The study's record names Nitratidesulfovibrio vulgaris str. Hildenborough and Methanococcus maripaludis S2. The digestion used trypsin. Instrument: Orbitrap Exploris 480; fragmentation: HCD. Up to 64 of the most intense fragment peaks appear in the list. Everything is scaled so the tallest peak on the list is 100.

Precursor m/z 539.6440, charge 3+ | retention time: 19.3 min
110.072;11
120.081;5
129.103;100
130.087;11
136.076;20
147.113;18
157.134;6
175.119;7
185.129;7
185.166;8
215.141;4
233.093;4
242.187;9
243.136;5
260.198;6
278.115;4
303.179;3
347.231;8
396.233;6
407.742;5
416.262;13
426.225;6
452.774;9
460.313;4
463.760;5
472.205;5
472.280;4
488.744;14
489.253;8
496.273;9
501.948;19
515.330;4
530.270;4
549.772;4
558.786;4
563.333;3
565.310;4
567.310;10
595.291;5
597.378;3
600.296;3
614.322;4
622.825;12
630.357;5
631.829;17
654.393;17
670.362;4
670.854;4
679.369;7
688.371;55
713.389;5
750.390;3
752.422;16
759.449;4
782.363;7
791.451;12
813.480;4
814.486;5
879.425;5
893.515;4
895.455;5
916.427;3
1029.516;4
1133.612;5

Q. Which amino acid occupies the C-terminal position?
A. That is lysine (K).

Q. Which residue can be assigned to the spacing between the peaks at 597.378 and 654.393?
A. A gap of 57.015 fits glycine (G), residue mass 57.021.

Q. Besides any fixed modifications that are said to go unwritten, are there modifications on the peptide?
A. No, none to report.

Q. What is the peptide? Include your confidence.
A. IKIENDLHGHISLK
Assignment confidence: secure, 99%
Runners-up: none

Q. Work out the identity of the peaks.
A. imm. H 110.072, y1-H2O 129.103, y1-NH3 130.087, y1 147.113, int(IE-CO) 215.141, b2 242.187, int(IE) 243.136, y2 260.198, y3 347.231, y7 2+ 396.233, y8 2+ 452.774, y4 460.313, int(IEND) 472.205, y13 3+ 501.948, y10-NH3 2+ 558.786, y10 2+ 567.310, y5 597.378, y11-H2O 2+ 622.825, y11 2+ 631.829, y6 654.393, b12-H2O 2+ 670.362, b12-NH3 2+ 670.854, b12 2+ 679.369, y12 2+ 688.371, b6 713.389, y13 2+ 752.422, y7 791.451, y10 1133.612